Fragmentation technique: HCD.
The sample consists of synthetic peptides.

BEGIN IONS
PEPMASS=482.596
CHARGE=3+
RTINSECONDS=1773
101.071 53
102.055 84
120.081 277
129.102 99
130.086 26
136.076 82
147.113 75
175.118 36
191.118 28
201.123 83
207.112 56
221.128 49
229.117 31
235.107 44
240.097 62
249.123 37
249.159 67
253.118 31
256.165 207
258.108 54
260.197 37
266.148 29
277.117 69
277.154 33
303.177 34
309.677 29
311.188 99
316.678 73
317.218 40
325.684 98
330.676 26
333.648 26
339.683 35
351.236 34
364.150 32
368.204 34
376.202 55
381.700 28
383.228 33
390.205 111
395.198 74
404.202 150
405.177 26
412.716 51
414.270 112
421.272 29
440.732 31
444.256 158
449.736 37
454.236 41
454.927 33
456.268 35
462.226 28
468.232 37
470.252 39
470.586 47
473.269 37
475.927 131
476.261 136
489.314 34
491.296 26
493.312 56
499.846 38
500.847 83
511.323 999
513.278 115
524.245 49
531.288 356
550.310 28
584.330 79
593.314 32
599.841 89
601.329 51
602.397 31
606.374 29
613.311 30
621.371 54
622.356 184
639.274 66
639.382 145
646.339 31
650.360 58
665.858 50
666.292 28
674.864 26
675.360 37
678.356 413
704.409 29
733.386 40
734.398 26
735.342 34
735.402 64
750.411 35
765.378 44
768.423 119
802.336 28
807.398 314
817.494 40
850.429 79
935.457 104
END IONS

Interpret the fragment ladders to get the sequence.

At charge 3+, a precursor m/z of 482.596 gives a neutral mass of 1444.766 Da.

y ladder as read from the C-terminus, with water plus a proton (19.018) as the base:
y1 147.113: +128.095 = K
y2 260.197: +113.084 = L/I
y3 317.218: +57.021 = G
y4 414.270: +97.052 = P
y5 511.323: +97.053 = P
y6 639.382: +128.059 = Q
y7 768.423: +129.041 = E
Delta (MH+ - last y): 677.35 = a gap, not read here

We read the b series from the N-terminus, starting from a proton (1.007):
b? 444.256: +443.249 = a gap, not read here
b? 531.288: +87.032 = S
b? 678.356: +147.068 = F
b? 807.398: +129.042 = E
b? 935.457: +128.059 = Q

That gives [gap 443.249]SFEQPPGLK; these steps do not settle the rest. Any L could be I.

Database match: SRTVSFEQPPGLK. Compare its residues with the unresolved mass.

Gap 443.249 -> SRTV (443.249)
Calculated mass 1444.767 Da; observed 1444.766 Da.

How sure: 99%
Peak annotations: {"y5": 511.323, "b6": 678.356, "b5": 531.288, "b7": 807.398, "immonium F": 120.081, "y5 2+": 256.165, "y6-NH3": 622.356, "b4": 444.256, "b7 2+": 404.202, "y6": 639.382, "y7": 768.423, "b5-H2O": 513.278, "y4": 414.270, "b8": 935.457, "y1-H2O": 129.102, "immonium E": 102.055, "int. TV": 201.123, "y1": 147.113, "b7-H2O 2+": 395.198, "int. FE": 277.117, "int. EQ-H2O": 240.097, "a6": 650.360, "int. SF-CO": 207.112, "y7-NH3 2+": 376.202, "int. EQ": 258.108, "immonium Q": 101.071, "int. SF": 235.107, "y3": 317.218, "y2": 260.197, "int. FE-CO": 249.123, "b8 2+": 468.232, "y8-NH3 2+": 449.736, "y7-H2O": 750.411, "b6 2+": 339.683, "y11-NH3 2+": 593.314, "int. SFE": 364.150, "b5 2+": 266.148, "int. FEQ": 405.177, "b6-H2O 2+": 330.676, "y1-NH3": 130.086}